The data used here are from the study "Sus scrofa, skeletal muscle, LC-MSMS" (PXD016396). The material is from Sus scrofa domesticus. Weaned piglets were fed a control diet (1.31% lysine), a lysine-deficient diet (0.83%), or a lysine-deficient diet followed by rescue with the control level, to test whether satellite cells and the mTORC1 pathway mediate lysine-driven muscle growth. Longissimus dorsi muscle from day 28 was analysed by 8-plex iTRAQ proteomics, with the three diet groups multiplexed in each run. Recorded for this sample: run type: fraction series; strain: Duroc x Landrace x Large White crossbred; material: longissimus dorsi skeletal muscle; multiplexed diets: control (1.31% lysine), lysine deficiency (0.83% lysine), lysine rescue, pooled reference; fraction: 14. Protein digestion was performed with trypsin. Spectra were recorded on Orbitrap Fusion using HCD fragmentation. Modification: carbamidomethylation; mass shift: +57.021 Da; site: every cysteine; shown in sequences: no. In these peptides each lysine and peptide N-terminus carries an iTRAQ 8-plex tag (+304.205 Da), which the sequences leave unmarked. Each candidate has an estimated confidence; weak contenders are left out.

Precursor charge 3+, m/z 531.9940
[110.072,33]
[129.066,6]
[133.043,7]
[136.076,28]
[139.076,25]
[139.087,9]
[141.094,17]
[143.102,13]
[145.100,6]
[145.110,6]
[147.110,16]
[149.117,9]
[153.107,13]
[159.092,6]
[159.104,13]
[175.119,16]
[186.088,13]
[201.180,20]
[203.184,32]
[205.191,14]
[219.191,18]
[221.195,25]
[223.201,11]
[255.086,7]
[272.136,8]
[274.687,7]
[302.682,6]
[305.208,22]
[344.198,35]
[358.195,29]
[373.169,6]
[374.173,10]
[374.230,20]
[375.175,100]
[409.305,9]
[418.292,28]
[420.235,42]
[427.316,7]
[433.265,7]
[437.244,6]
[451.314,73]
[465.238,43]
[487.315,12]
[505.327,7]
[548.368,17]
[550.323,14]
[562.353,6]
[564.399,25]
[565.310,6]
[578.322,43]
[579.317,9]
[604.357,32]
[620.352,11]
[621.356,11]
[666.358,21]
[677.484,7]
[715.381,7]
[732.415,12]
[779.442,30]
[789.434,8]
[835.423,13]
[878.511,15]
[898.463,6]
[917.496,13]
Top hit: DLAQGQLLK
Confidence: 99%
PTMs: only the fixed ones
Calculated monoisotopic mass: 1592.9711 Da
Share of listed intensity explained: 20%
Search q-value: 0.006
Neutral mass: 1592.960 Da
Residues whose order the peaks leave open: L2-A3
Ions assigned: 451.314 y1 | 420.235 b1 | 604.357 b3 | 564.399 y2 | 917.496 b6 | 732.415 b4 | 789.434 b5 | 677.484 y3 | 715.381 b4-NH3 | 505.327 a2